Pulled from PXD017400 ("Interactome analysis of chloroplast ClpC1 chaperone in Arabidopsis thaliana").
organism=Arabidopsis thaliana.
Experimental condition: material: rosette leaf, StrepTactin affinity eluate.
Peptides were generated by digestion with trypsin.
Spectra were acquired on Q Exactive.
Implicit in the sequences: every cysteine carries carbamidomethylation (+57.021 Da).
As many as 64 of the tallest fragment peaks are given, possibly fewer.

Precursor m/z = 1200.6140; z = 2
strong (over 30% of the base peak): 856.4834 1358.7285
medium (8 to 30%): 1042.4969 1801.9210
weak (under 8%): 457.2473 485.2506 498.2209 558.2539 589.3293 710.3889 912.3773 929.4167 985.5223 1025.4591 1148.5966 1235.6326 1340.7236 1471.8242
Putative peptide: INAWNSDQLPIYEPGLDDIVK
Conf.: high, 90%
Theoretical neutral mass: 2399.2009 Da
Precursor error: +5.2 ppm
Share of listed intensity explained: 97%
Cleavages seen: 8 of 20
Protein match: UDP-glucose 6-dehydrogenase 4 (UGD4, Q9FM01)
Protein positions: 39-59
Protein's organism: Arabidopsis thaliana
Observed mass: 2399.213 Da
Order taken from the database: I1-W4, S6-Q8, P10-I11, P14-L16, D17-K21
Fragment matches:
y5	589.3293
y8 +PGL	856.4834
y9 +E	985.5223
y10 +Y	1148.5966
y12 +PI	1358.7285
y13 +L	1471.8242
y16 +SDQ	1801.9210
b4	485.2506
b8	929.4167
b9 +L	1042.4969
y12-18	1340.7236
b8-17	912.3773
b9-17	1025.4591
b11-17	1235.6326
internal PGLDD	498.2209